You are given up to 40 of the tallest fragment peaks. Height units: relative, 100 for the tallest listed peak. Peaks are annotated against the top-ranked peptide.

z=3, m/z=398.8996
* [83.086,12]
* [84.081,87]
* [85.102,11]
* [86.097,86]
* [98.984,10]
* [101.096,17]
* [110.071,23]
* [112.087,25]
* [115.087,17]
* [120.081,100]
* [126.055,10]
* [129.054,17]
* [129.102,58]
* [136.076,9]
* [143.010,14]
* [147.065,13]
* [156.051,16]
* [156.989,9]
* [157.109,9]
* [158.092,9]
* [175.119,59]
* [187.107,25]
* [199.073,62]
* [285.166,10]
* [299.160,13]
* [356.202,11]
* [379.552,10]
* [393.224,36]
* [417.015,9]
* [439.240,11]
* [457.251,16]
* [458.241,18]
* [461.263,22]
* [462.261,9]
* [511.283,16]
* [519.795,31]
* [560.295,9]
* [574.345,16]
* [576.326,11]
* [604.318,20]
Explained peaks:
y1 +R	175.119
y8++	519.795
b2 +RQ	285.166
b3 +A	356.202
b4 +T	457.251
b5 +F	604.318
y1-H2O	157.109
y1-NH3	158.092
y3-NH3	461.263
y4-NH3	574.345
y8-NH3++	511.283
b4-H2O	439.240
a5	576.326
prec-NH3+++	393.224
L/I immonium	86.097
R-NH3 immonium	112.087
F immonium	120.081
Top candidate: RQATFLFRR (almost certain, 99%)
Calculated mass: 1193.6782 Da | Matched intensity: 51% | From protein: UAP56-interacting factor (FYTTD1, Q96QD9) | Protein positions: 187-195 | Species: Homo sapiens | Neutral mass: 1193.677 Da | Order taken from the database: L6-R8

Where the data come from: Sample organism: Homo sapiens. Conditions of this sample: material: kidney tumour tissue; clinical group: renal cell carcinoma; extract: HLA class I immunopeptides (W6/32 immunoprecipitation); fraction: 2. The peptides were measured without protease digestion. Source instrument: Q Exactive HF.